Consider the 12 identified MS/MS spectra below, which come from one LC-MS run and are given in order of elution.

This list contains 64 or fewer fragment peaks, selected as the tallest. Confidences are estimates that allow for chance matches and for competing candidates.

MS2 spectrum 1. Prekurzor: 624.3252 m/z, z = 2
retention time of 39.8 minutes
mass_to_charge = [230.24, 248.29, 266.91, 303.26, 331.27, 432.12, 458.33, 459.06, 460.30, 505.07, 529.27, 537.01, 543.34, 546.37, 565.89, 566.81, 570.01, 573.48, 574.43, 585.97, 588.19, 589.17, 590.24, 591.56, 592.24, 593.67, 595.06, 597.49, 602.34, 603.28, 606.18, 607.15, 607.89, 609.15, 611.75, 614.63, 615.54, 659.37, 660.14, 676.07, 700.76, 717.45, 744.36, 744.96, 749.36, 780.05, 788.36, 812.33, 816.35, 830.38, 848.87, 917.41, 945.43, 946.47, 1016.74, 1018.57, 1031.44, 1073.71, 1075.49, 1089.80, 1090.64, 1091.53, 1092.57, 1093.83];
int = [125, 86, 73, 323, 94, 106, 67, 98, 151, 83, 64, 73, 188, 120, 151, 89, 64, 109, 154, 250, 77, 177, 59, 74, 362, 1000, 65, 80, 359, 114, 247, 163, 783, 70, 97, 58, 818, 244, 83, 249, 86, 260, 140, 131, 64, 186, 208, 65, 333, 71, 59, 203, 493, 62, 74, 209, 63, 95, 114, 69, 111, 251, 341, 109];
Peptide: (+229.16)-TEEGAVEAGR
Certainty: 0.99
Ion assignments:
m/z 602.34: y6
m/z 659.37: y7
m/z 788.36: y8
m/z 917.41: y9
m/z 331.27: b1
m/z 460.30: b2
m/z 589.17: b3
m/z 717.45: b5
m/z 816.35: b6
m/z 945.43: b7
m/z 303.26: a1 or y3
m/z 432.12: y4 or a2
m/z 615.54: parent-H2O++
m/z 590.24: b3 isotope
m/z 603.28: y6 isotope
m/z 946.47: b7 isotope

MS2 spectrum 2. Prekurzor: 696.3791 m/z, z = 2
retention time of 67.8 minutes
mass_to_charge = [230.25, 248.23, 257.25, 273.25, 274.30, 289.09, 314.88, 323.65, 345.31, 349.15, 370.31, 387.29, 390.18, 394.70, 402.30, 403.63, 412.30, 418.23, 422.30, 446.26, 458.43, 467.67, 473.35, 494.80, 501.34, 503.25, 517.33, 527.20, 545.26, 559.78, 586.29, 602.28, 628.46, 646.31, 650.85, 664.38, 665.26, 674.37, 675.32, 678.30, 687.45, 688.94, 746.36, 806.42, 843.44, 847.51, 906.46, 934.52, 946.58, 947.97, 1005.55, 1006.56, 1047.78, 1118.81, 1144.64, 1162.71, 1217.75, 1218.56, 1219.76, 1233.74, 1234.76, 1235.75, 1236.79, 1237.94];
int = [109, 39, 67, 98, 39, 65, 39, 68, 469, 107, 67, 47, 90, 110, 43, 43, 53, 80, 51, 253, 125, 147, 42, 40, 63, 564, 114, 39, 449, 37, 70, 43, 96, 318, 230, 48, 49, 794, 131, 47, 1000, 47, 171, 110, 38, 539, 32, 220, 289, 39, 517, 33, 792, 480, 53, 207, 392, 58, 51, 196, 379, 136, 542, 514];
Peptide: (+229.16)-DTVTC(+57.02)QALVR
Certainty: 0.99
Ion assignments:
m/z 387.29: y3
m/z 458.43: y4
m/z 586.29: y5
m/z 746.36: y6
m/z 847.51: y7
m/z 946.58: y8
m/z 1047.78: y9
m/z 345.31: b1
m/z 446.26: b2
m/z 545.26: b3
m/z 646.31: b4
m/z 806.42: b5
m/z 934.52: b6
m/z 1005.55: b7
m/z 1217.75: b9
m/z 257.25: y2-NH3
m/z 370.31: y3-NH3
m/z 628.46: b4-H2O
m/z 418.23: a2
m/z 517.33: a3
m/z 906.46: a6
m/z 687.45: parent-H2O++
m/z 1006.56: b7 isotope
m/z 1218.56: b9 isotope

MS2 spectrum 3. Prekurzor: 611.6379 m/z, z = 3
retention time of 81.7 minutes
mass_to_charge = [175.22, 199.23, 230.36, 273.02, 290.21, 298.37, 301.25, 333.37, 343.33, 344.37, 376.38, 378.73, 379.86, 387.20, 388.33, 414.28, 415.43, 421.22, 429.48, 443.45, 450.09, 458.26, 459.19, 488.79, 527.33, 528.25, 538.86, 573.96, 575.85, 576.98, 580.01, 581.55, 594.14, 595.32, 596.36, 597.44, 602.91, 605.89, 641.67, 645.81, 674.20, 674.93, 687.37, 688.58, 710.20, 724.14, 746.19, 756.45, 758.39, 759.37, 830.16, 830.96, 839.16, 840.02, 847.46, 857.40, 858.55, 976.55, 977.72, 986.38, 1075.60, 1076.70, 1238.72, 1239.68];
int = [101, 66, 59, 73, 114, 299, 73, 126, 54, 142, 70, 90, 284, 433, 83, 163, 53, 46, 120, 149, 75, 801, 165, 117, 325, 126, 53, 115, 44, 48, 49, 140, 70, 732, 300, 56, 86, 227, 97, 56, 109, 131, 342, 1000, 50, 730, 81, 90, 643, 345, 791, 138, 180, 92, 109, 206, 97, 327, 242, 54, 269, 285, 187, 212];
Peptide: (+229.16)-LALC(+57.02)C(+57.02)EVYHAPDR
Certainty: 0.99
Ion assignments:
m/z 175.22: y1
m/z 290.21: y2
m/z 387.20: y3
m/z 458.26: y4
m/z 595.32: y5
m/z 298.37: y5++
m/z 758.39: y6
m/z 379.86: y6++
m/z 857.40: y7
m/z 429.48: y7++
m/z 986.38: y8
m/z 573.96: y9++
m/z 710.20: y11++
m/z 746.19: y12++
m/z 343.33: b1
m/z 414.28: b2
m/z 527.33: b3
m/z 687.37: b4
m/z 344.37: b4++
m/z 847.46: b5
m/z 976.55: b6
m/z 488.79: b6++
m/z 1075.60: b7
m/z 1238.72: b8
m/z 688.58: b9++
m/z 724.14: b10++
m/z 830.16: b12++
m/z 605.89: parent-H2O+++
m/z 388.33: y3 isotope
m/z 415.43: b2 isotope
m/z 459.19: y4 isotope
m/z 528.25: b3 isotope
m/z 596.36: y5 isotope
m/z 759.37: y6 isotope
m/z 858.55: y7 isotope
m/z 977.72: b6 isotope

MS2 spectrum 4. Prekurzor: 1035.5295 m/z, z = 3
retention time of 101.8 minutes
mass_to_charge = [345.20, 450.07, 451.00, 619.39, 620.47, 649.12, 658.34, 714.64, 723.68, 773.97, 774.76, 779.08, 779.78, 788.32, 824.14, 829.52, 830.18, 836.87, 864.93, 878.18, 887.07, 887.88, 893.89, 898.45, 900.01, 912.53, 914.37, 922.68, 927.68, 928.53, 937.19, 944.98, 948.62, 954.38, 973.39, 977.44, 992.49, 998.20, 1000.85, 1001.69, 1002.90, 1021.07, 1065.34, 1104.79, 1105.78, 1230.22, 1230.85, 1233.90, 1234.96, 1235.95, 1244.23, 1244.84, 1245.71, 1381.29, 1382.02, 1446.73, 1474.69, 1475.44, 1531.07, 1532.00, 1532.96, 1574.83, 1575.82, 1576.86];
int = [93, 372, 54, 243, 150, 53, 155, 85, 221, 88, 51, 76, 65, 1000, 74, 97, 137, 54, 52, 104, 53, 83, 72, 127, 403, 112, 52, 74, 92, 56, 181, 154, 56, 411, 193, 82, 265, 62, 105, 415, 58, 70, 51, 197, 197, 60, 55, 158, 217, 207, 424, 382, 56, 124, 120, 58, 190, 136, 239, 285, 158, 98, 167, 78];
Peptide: (+229.16)-DANRPDSNQSMEPTVEAGK(+229.16)PLYGGL
Certainty: 0.90
Ion assignments:
m/z 619.39: y6
m/z 1104.79: y9
m/z 1233.90: y10
m/z 1531.07: y13
m/z 345.20: b1
m/z 898.45: b6
m/z 450.07: b6++
m/z 723.68: b11++
m/z 1574.83: b12
m/z 788.32: b12++
m/z 836.87: b13++
m/z 1065.34: b18++
m/z 779.08: b12-H2O++
m/z 878.18: b14-H2O++
m/z 927.68: b15-H2O++
m/z 1234.96: b19-H2O++
m/z 1532.00: y13 isotope

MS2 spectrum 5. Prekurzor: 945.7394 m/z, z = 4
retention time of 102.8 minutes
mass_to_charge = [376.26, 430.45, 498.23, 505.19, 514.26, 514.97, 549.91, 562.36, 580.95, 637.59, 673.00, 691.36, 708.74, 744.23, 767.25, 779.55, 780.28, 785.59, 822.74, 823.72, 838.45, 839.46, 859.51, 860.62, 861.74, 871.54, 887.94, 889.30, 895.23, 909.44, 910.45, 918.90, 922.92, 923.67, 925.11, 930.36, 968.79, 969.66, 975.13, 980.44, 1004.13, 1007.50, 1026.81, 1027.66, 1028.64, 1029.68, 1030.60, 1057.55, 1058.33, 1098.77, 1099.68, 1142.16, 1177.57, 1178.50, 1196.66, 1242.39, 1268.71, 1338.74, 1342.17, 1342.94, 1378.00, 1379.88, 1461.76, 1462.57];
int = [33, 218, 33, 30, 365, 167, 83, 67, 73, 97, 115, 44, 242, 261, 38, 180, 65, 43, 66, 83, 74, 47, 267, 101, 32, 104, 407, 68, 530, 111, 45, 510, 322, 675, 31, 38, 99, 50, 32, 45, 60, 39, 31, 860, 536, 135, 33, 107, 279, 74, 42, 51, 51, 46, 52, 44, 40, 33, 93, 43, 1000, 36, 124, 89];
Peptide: (+229.16)-RATASTDEVLAAAASEAPATPAAEEAAPAPAEGEK(+229.16)
Certainty: 0.99
Ion assignments:
m/z 376.26: y1
m/z 505.19: y2
m/z 562.36: y3
m/z 691.36: y4
m/z 859.51: y6
m/z 430.45: y6++
m/z 930.36: y7
m/z 1027.66: y8
m/z 514.26: y8++
m/z 1098.77: y9
m/z 549.91: y9++
m/z 785.59: y14++
m/z 968.79: y18++
m/z 1004.13: y19++
m/z 580.95: b9++
m/z 637.59: b10++
m/z 673.00: b11++
m/z 708.74: b12++
m/z 779.55: b14++
m/z 887.94: b16++
m/z 922.92: b17++
m/z 1057.55: b20++
m/z 1342.17: b26++
m/z 744.23: b13++ or y5-H2O
m/z 860.62: y6 isotope
m/z 1028.64: y8 isotope
m/z 1099.68: y9 isotope

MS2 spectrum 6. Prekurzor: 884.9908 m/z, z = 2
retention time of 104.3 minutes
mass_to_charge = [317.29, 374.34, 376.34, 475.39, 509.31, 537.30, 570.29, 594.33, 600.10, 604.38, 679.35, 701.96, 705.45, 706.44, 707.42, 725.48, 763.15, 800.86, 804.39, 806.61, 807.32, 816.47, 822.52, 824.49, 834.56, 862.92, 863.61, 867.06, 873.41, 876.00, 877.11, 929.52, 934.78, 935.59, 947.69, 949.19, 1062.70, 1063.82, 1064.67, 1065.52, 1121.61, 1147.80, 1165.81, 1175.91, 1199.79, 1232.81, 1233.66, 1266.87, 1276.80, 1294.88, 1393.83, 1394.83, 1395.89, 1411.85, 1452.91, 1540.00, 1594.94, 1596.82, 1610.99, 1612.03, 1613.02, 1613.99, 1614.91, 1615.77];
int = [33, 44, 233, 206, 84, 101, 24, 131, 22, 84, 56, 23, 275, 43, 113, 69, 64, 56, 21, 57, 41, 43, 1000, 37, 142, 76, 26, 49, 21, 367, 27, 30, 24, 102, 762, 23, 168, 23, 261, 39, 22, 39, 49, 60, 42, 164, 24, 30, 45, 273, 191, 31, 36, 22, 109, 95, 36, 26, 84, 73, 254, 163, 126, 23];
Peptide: (+229.16)-SGYGLDLETEVK(+229.16)
Certainty: 0.99
Ion assignments:
m/z 376.34: y1
m/z 475.39: y2
m/z 604.38: y3
m/z 705.45: y4
m/z 834.56: y5
m/z 947.69: y6
m/z 1062.70: y7
m/z 1232.81: y9
m/z 1395.89: y10
m/z 1452.91: y11
m/z 317.29: b1
m/z 374.34: b2
m/z 537.30: b3
m/z 594.33: b4
m/z 707.42: b5
m/z 822.52: b6
m/z 935.59: b7
m/z 1064.67: b8
m/z 1165.81: b9
m/z 1294.88: b10
m/z 1393.83: b11
m/z 816.47: y5-H2O
m/z 1147.80: b9-H2O
m/z 1276.80: b10-H2O
m/z 509.31: a3
m/z 876.00: parent-H2O++
m/z 706.44: y4 isotope
m/z 1063.82: y7 isotope
m/z 1065.52: b8 isotope
m/z 1233.66: y9 isotope
m/z 1394.83: b11 isotope

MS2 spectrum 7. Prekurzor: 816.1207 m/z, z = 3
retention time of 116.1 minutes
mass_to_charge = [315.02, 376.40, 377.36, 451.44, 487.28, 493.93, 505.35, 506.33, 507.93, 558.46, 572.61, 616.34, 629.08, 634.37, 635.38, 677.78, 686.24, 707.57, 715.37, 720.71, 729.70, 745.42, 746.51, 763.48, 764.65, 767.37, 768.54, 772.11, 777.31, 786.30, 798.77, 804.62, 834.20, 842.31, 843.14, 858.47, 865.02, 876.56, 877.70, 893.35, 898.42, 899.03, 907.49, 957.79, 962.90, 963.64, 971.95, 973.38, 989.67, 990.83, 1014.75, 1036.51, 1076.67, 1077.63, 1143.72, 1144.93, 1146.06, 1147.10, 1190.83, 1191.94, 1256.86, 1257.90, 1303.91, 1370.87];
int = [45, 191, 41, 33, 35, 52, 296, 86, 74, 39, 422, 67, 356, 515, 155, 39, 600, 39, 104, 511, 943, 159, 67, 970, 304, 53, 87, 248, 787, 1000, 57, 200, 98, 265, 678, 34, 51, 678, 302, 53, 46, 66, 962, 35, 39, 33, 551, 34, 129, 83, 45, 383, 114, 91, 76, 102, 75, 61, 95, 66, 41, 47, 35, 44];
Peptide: (+229.16)-RLEESGLELNSLLEEEK(+229.16)
Certainty: 0.99
Ion assignments:
m/z 376.40: y1
m/z 505.35: y2
m/z 634.37: y3
m/z 763.48: y4
m/z 876.56: y5
m/z 989.67: y6
m/z 1076.67: y7
m/z 1190.83: y8
m/z 1303.91: y9
m/z 315.02: b3++
m/z 451.44: b6++
m/z 1014.75: b7
m/z 507.93: b7++
m/z 1143.72: b8
m/z 572.61: b8++
m/z 1256.86: b9
m/z 629.08: b9++
m/z 1370.87: b10
m/z 686.24: b10++
m/z 729.70: b11++
m/z 786.30: b12++
m/z 842.31: b13++
m/z 907.49: b14++
m/z 971.95: b15++
m/z 1036.51: b16++
m/z 487.28: y2-H2O
m/z 616.34: y3-H2O
m/z 745.42: y4-H2O
m/z 858.47: y5-H2O
m/z 377.36: y1 isotope
m/z 506.33: y2 isotope
m/z 635.38: y3 isotope
m/z 764.65: y4 isotope
m/z 877.70: y5 isotope
m/z 990.83: y6 isotope
m/z 1077.63: y7 isotope
m/z 1191.94: y8 isotope

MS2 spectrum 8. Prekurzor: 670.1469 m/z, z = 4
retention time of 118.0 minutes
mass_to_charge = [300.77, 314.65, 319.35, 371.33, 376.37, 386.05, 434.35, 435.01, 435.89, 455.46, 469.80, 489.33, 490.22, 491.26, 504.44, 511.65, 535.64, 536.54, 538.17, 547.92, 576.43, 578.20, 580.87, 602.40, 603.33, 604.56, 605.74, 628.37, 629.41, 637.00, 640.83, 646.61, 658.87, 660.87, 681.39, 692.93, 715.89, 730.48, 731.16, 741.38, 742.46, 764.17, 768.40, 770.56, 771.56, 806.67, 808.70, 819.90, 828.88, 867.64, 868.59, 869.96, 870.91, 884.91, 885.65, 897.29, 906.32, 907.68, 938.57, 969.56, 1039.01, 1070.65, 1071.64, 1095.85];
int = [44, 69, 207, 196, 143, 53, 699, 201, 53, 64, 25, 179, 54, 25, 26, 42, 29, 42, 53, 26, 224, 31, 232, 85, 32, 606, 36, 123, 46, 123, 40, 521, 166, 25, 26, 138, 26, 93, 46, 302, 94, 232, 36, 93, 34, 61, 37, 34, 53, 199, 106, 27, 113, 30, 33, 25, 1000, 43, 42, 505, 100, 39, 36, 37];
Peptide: (+229.16)-C(+57.02)THLPALEPLLHQAPPAILK(+229.16)
Certainty: 0.99
Ion assignments:
m/z 376.37: y1
m/z 489.33: y2
m/z 602.40: y3
m/z 770.56: y5
m/z 867.64: y6
m/z 434.35: y6++
m/z 938.57: y7
m/z 658.87: y10++
m/z 764.17: y12++
m/z 969.56: y16++
m/z 646.61: y16+++
m/z 628.37: b3
m/z 314.65: b3++
m/z 741.38: b4
m/z 371.33: b4++
m/z 576.43: b8++
m/z 681.39: b10++
m/z 806.67: b12++
m/z 870.91: b13++
m/z 580.87: b13+++
m/z 906.32: b14++
m/z 604.56: b14+++
m/z 637.00: b15+++
m/z 1039.01: b17++
m/z 692.93: b17+++
m/z 490.22: y2 isotope
m/z 603.33: y3 isotope
m/z 629.41: b3 isotope
m/z 742.46: b4 isotope
m/z 771.56: y5 isotope
m/z 868.59: y6 isotope

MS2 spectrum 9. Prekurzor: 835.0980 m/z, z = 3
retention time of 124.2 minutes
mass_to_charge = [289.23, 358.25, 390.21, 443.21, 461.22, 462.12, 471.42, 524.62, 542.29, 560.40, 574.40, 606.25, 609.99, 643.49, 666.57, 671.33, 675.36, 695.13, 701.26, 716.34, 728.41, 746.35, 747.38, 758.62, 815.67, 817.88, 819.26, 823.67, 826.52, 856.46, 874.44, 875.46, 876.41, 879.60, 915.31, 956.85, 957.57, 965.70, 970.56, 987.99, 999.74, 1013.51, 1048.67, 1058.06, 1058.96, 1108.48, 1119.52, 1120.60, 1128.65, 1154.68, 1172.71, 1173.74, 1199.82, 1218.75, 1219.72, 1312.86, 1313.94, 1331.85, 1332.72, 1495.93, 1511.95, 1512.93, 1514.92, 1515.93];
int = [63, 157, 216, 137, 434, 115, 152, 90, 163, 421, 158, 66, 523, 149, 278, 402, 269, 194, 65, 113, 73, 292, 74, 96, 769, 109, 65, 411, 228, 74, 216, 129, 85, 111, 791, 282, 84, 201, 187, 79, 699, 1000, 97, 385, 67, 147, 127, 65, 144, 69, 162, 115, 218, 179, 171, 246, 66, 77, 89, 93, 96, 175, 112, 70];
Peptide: (+229.16)-AENTAC(+57.02)GDAVLGQLQATLATNR
Certainty: 0.99
Ion assignments:
m/z 289.23: y2
m/z 390.21: y3
m/z 461.22: y4
m/z 574.40: y5
m/z 675.36: y6
m/z 746.35: y7
m/z 874.44: y8
m/z 1172.71: y11
m/z 643.49: y12++
m/z 716.34: b5
m/z 1119.52: b9
m/z 560.40: b9++
m/z 609.99: b10++
m/z 666.57: b11++
m/z 695.13: b12++
m/z 815.67: b14++
m/z 879.60: b15++
m/z 965.70: b17++
m/z 1108.48: b20++
m/z 443.21: y4-H2O
m/z 856.46: y8-H2O
m/z 970.56: y9-NH3
m/z 1154.68: y11-H2O
m/z 1048.67: b19-H2O++
m/z 915.31: b16++ or b7-H2O
m/z 462.12: y4 isotope
m/z 747.38: y7 isotope
m/z 875.46: y8 isotope
m/z 1120.60: b9 isotope
m/z 1173.74: y11 isotope

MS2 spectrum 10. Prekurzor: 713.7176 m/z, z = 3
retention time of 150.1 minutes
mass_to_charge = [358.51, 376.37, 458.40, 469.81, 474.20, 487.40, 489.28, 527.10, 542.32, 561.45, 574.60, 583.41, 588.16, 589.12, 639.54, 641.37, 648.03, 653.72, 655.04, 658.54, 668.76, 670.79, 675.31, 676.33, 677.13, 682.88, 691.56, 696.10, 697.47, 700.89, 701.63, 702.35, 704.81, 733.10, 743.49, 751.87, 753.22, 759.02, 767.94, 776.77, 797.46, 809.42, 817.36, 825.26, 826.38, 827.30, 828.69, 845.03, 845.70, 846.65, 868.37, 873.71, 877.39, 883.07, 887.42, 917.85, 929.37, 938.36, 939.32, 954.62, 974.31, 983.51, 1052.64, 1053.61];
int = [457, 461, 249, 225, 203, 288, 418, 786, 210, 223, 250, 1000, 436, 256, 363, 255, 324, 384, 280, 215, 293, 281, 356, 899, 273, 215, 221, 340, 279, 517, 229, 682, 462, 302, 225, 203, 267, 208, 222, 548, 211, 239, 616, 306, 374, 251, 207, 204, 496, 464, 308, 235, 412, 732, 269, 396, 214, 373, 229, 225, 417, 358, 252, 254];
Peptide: (+229.16)-TFMTDINLEGLSNSVLR
Certainty: 0.90
Ion assignments:
m/z 474.20: y4
m/z 588.16: y5
m/z 675.31: y6
m/z 974.31: y9
m/z 825.26: b5
m/z 938.36: b6
m/z 583.41: b8++
m/z 648.03: b9++
m/z 676.33: b10++
m/z 733.10: b11++
m/z 776.77: b12++
m/z 877.39: b14++
m/z 983.51: b16++
m/z 939.32: b6 isotope

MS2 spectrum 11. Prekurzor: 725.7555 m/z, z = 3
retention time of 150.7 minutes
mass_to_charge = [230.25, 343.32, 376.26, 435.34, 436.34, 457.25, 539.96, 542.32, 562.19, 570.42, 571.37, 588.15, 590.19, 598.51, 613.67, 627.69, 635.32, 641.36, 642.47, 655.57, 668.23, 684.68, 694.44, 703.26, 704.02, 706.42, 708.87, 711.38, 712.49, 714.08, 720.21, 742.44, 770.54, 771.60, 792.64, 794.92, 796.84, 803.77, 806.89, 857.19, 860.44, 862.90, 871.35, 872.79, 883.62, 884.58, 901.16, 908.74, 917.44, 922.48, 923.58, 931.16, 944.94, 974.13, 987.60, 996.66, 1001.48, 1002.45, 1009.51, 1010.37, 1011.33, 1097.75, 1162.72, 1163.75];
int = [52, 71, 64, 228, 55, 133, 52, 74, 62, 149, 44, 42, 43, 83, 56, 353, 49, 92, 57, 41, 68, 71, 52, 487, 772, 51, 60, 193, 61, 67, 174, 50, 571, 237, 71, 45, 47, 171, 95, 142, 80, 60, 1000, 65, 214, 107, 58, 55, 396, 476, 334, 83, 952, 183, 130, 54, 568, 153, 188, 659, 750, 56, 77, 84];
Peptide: (+229.16)-LNIAELLTRPNFEFIR
Certainty: 0.99
Ion assignments:
m/z 435.34: y3
m/z 711.38: y5
m/z 922.48: y7
m/z 539.96: y8++
m/z 703.26: y11++
m/z 803.77: y13++
m/z 917.44: y15++
m/z 343.32: b1
m/z 457.25: b2
m/z 570.42: b3
m/z 641.36: b4
m/z 770.54: b5
m/z 883.62: b6
m/z 996.66: b7
m/z 1097.75: b8
m/z 627.69: b9++
m/z 806.89: b12++
m/z 871.35: b13++
m/z 944.94: b14++
m/z 1001.48: b15++
m/z 436.34: y3 isotope
m/z 571.37: b3 isotope
m/z 712.49: y5 isotope
m/z 771.60: b5 isotope
m/z 884.58: b6 isotope
m/z 923.58: y7 isotope

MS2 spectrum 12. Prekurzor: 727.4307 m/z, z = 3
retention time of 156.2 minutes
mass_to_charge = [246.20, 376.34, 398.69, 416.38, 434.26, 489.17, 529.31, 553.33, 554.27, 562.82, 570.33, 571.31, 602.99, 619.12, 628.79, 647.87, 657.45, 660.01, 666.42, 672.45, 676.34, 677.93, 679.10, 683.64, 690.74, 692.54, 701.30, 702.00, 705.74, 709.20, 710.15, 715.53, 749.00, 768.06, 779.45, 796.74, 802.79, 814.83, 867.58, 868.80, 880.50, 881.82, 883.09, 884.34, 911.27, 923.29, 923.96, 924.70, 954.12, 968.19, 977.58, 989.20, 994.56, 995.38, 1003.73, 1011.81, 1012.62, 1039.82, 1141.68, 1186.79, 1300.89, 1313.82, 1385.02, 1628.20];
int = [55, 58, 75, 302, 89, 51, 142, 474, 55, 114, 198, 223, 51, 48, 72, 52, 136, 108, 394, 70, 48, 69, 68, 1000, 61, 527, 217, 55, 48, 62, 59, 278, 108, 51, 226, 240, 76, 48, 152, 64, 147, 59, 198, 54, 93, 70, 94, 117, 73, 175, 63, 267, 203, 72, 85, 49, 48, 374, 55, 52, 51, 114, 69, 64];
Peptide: (+229.16)-LAGVIIAGDFNTLLHGIAR
Certainty: 0.99
Ion assignments:
m/z 246.20: y2
m/z 416.38: y4
m/z 553.33: y5
m/z 666.42: y6
m/z 779.45: y7
m/z 880.50: y8
m/z 994.56: y9
m/z 1141.68: y10
m/z 571.31: y10++
m/z 628.79: y11++
m/z 1313.82: y12
m/z 657.45: y12++
m/z 884.34: y17++
m/z 570.33: b4
m/z 683.64: b5
m/z 796.74: b6
m/z 867.58: b7
m/z 924.70: b8
m/z 1039.82: b9
m/z 1186.79: b10
m/z 1300.89: b11
m/z 701.30: b12++
m/z 1628.20: b14
m/z 814.83: b14++
m/z 883.09: b15++
m/z 968.19: b17++
m/z 1003.73: b18++
m/z 977.58: y9-NH3
m/z 749.00: b13-H2O++
m/z 562.82: y10-NH3++ or y10-H2O++
m/z 692.54: b12-H2O++ or y13++
m/z 554.27: y5 isotope
m/z 995.38: y9 isotope

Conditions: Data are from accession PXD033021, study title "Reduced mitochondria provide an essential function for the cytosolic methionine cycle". Species: Paratrimastix pyriformis. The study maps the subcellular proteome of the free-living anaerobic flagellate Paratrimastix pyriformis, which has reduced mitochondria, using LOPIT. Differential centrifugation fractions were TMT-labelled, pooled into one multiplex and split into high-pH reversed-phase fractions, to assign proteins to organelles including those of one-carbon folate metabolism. Recorded for this sample: material: cells; tmt channels: differential centrifugation subcellular fractions (LOPIT). Proteins were cut into peptides with trypsin. Measured on Orbitrap Fusion (CID). MS2 resolution: low (0.5 m/z tolerance).